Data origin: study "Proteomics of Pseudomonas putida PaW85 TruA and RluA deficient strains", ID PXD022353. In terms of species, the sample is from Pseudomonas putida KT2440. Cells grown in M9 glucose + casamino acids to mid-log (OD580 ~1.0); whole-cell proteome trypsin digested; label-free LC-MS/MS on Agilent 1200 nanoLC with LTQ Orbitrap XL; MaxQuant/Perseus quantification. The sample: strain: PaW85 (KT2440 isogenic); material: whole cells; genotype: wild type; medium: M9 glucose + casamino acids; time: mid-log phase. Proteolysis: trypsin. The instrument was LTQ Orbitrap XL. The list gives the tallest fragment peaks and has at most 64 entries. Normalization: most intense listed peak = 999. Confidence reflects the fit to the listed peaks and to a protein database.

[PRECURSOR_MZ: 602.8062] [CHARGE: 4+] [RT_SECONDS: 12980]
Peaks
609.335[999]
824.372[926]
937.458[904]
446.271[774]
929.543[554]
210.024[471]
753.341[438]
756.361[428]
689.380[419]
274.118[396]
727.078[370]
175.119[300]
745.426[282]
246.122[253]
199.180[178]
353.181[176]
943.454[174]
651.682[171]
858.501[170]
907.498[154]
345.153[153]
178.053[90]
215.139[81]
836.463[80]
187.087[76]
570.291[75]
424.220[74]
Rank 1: VKGEWNSAAIAGDMAANLYGLTR
Match probability: 0.90
Chemical formula: C105H166N30O33S | Error: +0.1 ppm | Share of listed intensity explained: 27% | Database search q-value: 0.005 | Source protein: Bifunctional chorismate mutase/prephenate dehydratase (pheA, Q88M06) | Residues: 232-254 | Protein's organism: Pseudomonas putida | Neutral mass: 2407.196 Da | Stretches of unproven order: V1-A9, I10-A15, N17-L18, G20-T22
Peak labels:
175.119  y1
446.271  y4
609.335  y5
836.463  y7
907.498  y8
943.454  b9